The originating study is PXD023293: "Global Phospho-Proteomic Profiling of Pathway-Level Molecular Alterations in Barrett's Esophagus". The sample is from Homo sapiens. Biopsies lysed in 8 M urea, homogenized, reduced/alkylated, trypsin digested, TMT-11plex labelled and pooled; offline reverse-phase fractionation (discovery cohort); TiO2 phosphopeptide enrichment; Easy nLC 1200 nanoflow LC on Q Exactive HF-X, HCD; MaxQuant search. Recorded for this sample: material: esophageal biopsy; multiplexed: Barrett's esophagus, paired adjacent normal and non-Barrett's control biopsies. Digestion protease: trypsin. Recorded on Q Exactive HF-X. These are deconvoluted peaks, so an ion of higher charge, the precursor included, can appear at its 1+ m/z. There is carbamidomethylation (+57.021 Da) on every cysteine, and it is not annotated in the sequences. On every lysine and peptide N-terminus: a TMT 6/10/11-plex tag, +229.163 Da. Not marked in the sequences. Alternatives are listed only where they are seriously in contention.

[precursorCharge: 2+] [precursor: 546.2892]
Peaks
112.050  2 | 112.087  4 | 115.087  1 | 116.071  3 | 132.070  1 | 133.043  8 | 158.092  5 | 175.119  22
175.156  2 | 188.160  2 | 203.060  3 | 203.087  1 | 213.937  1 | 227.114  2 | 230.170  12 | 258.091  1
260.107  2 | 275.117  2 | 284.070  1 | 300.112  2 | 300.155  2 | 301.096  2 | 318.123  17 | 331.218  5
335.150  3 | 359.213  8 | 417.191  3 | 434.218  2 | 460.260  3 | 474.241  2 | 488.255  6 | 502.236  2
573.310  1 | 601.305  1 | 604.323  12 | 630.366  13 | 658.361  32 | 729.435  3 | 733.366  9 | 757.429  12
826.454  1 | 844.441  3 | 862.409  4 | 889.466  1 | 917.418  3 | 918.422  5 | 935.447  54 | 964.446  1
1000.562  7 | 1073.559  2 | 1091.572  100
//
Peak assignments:
* 175.119 = y1
* 335.150 = y2
* 434.218 = y3
* 604.323 = y5
* 733.366 = y6
* 359.213 = b1
* 488.255 = b2
* 658.361 = b4
* 757.429 = b5
* 158.092 = y1-NH3
* 318.123 = y2-NH3
* 417.191 = y3-NH3
* 331.218 = a1
* 460.260 = a2
* 630.366 = a4
* 729.435 = a5
* 1091.572 = precursor
* 300.155 = int. EGL
* 112.087 = R-NH3 immonium
* 133.043 = C(cam) immonium
* 230.170 = whole tag
Sequence: EEGLVCR
Confidence: 95%
Mods: only the fixed ones
Elemental formula: C42[13C]4H79N12[15N]O15S
Calculated mass: 1090.5644 Da
Share of listed intensity explained: 70%
Organism: Homo sapiens
Measured neutral mass: 1090.564 Da
Order taken from the database: G3-L4